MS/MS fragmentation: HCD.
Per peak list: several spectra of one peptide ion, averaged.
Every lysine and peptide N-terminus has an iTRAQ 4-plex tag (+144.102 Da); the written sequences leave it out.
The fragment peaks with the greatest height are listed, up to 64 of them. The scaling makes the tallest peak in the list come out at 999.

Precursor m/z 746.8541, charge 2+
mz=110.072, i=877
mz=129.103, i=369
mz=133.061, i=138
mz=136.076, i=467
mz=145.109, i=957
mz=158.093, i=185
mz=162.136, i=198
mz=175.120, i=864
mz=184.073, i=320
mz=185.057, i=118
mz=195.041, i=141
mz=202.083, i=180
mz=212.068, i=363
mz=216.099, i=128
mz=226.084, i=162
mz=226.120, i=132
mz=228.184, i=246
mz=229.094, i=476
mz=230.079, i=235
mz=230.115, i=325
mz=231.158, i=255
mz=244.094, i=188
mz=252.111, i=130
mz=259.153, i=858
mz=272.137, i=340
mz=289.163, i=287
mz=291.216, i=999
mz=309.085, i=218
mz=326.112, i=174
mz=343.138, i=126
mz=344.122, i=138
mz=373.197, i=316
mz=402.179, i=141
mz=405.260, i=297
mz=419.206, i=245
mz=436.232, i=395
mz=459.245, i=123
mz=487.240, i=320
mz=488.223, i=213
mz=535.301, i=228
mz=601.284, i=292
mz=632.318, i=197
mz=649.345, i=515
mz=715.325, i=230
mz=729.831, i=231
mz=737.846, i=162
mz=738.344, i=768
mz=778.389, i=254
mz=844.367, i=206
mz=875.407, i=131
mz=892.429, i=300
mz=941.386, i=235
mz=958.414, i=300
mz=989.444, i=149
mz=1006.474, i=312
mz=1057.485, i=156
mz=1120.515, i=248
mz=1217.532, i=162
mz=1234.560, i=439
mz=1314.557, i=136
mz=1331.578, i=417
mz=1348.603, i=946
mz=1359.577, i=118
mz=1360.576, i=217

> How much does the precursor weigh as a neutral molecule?
The neutral mass is 1491.694 Da, from (m/z − 1.00728) × 2.

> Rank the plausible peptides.
NNNNNENVFNR (secure)

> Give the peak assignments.
- 145.109: tag ion
- 175.120: y1
- 259.153: b1
- 738.344: precursor-NH3 2+
- 649.345: y5
- 229.094: int NN
- 1234.560: y10
- 436.232: y3
- 272.137: y2-NH3
- 487.240: b3
- 373.197: b2
- 1006.474: y8
- 958.414: b7
- 892.429: y7
- 601.284: b4
- 289.163: y2
- 231.158: a1
- 778.389: y6
- 1120.515: y9
- 419.206: y3-NH3
- 941.386: b7-NH3
- 715.325: b5
- 535.301: y4
- 844.367: b6
- 632.318: y5-NH3
- 244.094: int NE
- 158.093: y1-NH3
- 737.846: precursor-H2O 2+
- 226.084: int NE-H2O
- 1217.532: y10-NH3
- 1057.485: b8
- 989.444: y8-NH3
- 875.407: y7-NH3
- 216.099: int NE-CO
- 343.138: int NNN
- 459.245: a3

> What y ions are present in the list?
y1, y2, y3, y4, y5, y6, y7, y8, y9 and y10.